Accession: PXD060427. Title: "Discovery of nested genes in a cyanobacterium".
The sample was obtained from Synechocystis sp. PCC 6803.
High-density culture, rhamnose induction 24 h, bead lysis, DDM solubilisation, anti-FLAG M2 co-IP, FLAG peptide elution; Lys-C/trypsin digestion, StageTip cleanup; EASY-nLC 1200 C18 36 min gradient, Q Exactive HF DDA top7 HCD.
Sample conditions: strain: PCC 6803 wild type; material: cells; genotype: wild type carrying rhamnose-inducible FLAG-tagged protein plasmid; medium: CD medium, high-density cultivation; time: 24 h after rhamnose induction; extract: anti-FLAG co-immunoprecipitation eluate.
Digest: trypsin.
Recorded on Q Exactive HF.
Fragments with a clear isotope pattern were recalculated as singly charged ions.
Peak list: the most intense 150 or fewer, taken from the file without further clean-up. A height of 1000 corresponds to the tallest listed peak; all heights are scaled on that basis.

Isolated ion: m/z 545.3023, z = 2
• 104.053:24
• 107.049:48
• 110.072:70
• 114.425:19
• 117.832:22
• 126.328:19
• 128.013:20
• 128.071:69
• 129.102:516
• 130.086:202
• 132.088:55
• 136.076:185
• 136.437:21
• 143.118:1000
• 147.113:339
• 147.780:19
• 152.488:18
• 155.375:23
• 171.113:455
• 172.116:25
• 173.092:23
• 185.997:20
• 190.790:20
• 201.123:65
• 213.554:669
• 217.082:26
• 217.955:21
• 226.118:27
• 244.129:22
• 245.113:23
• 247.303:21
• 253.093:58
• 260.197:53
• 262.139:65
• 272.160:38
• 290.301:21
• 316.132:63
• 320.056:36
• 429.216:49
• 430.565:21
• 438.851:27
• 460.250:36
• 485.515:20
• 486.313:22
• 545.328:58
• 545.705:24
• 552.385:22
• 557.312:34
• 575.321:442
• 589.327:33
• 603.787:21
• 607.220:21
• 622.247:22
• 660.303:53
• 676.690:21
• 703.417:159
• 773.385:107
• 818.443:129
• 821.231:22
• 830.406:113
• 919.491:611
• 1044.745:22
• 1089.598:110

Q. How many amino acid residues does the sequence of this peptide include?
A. Number of residues: 10.

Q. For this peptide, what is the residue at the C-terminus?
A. That is lysine (K).

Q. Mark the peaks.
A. 147.113 -> y(1) +K, 260.197 -> y(2) +I, 575.321 -> y(5) +PSM, 703.417 -> y(6) +K, 818.443 -> y(7) +D, 919.491 -> y(8) +T, 460.250 -> y(8) 2+, 171.113 -> b(2) +AV, 272.160 -> b(3) +T, 830.406 -> b(8), 129.102 -> y(1)-H2O, 130.086 -> y(1)-NH3, 557.312 -> y(5)-H2O, 143.118 -> a(2), 1089.598 -> precursor, 201.123 -> int VT, 217.082 -> int TD, 244.129 -> int DK, 316.132 -> int PSM, 429.216 -> int PSMI, 104.053 -> immonium M, 172.116 -> b(2) iso1

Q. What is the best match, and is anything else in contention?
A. AVTDKPSMIK (0.99)

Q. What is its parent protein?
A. Transketolase (tktA, P73282), residues 240 to 249.